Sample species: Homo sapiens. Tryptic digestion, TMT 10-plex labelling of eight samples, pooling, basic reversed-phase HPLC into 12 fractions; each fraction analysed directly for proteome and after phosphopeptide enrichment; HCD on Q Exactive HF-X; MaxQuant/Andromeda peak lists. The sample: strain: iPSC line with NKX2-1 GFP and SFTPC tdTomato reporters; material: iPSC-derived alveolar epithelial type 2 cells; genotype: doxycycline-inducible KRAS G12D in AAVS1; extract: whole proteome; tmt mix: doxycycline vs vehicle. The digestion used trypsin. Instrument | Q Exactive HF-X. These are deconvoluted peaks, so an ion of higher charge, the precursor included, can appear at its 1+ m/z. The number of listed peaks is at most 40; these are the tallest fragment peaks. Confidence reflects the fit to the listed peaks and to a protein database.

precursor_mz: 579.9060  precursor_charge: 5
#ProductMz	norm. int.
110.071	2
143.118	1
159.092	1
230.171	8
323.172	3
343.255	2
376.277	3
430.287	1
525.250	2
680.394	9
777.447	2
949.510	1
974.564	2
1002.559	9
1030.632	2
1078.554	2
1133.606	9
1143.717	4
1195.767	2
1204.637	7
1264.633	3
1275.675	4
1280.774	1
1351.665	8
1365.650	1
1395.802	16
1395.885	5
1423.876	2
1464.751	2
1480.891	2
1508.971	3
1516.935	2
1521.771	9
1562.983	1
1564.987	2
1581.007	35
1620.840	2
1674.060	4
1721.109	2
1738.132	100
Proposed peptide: [+229.1629]-EAHLPPGAMAAVGLSWEEC[+57.0215]K[+229.1629]QR (confidence 0.99)
PTMs: a TMT 6/10/11-plex tag on the N-terminus, carbamidomethylation on C19 and a TMT 6/10/11-plex tag on K20 | Formula: C121[13C]8H205N33[15N]2O36S2 | Mass error: -0.0 ppm | Backbone bonds with an ion: 12 of 21 | Protein: Fatty acid synthase (FASN, P49327) | Protein's organism: Homo sapiens
Fragment assignments: 110.071 = imm. H, 159.092 = imm. W, 230.171 = intact tag, 323.172 = internal PPGA, 525.250 = internal PPGAMA, 680.394 = b4, 777.447 = b5, 949.510 = y5, 974.564 = a8, 1002.559 = b8, 1078.554 = y6, 1133.606 = b9, 1204.637 = b10, 1264.633 = y7, 1275.675 = b11, 1351.665 = y8, 1464.751 = y9, 1521.771 = y10, 1620.840 = y11